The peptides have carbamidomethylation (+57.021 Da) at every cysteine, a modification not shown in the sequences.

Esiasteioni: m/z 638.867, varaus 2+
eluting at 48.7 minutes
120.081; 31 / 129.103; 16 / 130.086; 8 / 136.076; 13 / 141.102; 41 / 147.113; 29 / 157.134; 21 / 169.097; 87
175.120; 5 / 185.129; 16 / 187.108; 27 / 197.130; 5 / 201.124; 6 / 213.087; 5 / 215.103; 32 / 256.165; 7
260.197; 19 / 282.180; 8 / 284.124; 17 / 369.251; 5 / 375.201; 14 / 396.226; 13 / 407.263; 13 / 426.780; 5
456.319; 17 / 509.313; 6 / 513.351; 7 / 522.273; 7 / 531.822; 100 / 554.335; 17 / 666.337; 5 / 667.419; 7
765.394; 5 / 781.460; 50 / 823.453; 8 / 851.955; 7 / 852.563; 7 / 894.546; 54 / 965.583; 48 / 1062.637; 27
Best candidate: VDPAINLFFLK - confident, 99%
Modified residues: none | Molecular formula: C63H97N13O15 | Monoisotopic mass: 1275.7227 Da | Intensity explained: 87% | Bonds covered: 9 of 10 | From protein: Pre-mRNA-splicing regulator WTAP (WTAP, Q15007) | Location: 113-123 | Organism: Homo sapiens | Precursor neutral mass: 1275.719 Da
Fragment matches: 147.113 -> y1; 260.197 -> y2; 407.263 -> y3; 554.335 -> y4; 667.419 -> y5; 781.460 -> y6; 894.546 -> y7; 965.583 -> y8; 1062.637 -> y9; 531.822 -> y9^2; 215.103 -> b2; 129.103 -> y1-H2O; 130.086 -> y1-NH3; 187.108 -> a2; 141.102 -> int PA-CO; 157.134 -> int AI-CO; 169.097 -> int PA; 185.129 -> int AI; 213.087 -> int DP; 282.180 -> int PAI; 284.124 -> int DPA; 375.201 -> int NLF; 396.226 -> int PAIN; 509.313 -> int PAINL; 522.273 -> int NLFF; 120.081 -> Imm-F

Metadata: Biological source: Homo sapiens. The sample: run type: fraction series; strain: Hep3B; material: cells; health: hepatocellular carcinoma; method: Q Exactive, data-dependent LC-MS/MS; fraction: fraction 17. Precursors were fragmented using HCD.